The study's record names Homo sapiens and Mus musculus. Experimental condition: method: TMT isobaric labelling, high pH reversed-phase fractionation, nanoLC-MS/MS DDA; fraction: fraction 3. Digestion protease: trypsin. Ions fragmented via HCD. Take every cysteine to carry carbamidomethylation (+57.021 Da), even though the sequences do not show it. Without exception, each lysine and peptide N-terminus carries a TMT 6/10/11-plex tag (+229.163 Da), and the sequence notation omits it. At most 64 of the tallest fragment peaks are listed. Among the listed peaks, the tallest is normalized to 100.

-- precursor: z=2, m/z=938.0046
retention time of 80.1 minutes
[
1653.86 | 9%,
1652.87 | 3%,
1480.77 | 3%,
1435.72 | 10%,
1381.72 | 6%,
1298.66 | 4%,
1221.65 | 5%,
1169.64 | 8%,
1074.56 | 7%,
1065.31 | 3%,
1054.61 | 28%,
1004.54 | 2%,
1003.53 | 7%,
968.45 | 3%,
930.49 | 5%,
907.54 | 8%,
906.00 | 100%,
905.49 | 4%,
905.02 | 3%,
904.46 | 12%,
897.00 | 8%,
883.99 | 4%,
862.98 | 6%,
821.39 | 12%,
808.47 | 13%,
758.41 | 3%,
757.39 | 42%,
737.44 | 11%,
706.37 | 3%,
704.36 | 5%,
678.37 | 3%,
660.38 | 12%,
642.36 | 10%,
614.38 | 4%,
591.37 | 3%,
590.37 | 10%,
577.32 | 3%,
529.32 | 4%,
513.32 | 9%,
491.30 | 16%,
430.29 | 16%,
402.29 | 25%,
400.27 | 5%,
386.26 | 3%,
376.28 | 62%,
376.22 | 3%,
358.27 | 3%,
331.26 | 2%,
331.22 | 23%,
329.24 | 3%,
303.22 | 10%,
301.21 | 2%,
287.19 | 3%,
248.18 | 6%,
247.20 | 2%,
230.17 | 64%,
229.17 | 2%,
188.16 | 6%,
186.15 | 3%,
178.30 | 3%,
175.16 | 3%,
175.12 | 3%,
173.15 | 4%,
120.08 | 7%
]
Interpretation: TVM(ox)EN(deam)FVAFVDK
Confidence: 99%
Close rivals: none
PTMs: oxidation on M3 and deamidation on N5; Molecular formula: C80[13C]8H137N15[15N]2O25S; Monoisotopic mass: 1873.9901 Da; Backbone bonds with an ion: 11 of 11; Order not fixed by the main ion series: none
Matched peaks:
120.08 → imm. F
230.17 → cleaved tag
303.22 → a1
331.22 → b1
358.27 → y1-18
376.28 → y1
402.29 → a2
430.29 → b2
491.30 → y2
513.32 → b3-64
577.32 → b3
590.37 → y3
642.36 → b4-64
678.37 → a4
706.37 → b4
737.44 → y4
757.39 → b5-64
808.47 → y5
821.39 → b5
904.46 → b6-64
906.00 → precursor-64^2
907.54 → y6
968.45 → b6
1003.53 → b7-64
1054.61 → y7
1169.64 → y8
1381.72 → y10-64
1435.72 → b11-64